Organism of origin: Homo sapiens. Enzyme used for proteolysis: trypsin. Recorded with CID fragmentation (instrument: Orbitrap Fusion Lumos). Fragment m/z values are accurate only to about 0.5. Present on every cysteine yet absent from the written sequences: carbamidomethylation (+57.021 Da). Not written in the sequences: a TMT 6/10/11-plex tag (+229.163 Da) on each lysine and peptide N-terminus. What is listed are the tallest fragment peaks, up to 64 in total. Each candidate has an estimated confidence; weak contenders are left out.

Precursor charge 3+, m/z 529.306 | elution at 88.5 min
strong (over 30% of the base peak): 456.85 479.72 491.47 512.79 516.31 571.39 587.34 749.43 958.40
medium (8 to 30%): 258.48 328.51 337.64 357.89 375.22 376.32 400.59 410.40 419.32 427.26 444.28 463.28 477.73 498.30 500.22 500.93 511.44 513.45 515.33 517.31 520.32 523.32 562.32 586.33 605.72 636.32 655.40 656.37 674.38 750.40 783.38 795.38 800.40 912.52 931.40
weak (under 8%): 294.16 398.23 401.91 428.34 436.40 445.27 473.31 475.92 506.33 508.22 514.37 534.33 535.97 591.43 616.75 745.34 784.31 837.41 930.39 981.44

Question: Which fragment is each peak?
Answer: 376.32 y1, 491.47 y2, 749.43 y4, 375.22 y4^2+, 912.52 y5, 456.85 y5^2+, 500.22 y6^2+, 587.34 b1, 294.16 b1^2+, 674.38 b2, 837.41 b3, 419.32 b3^2+, 605.72 b6^2+, 473.31 y2-18, 750.40 y4 M+1

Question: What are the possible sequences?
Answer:
  KSYEEDK [90%]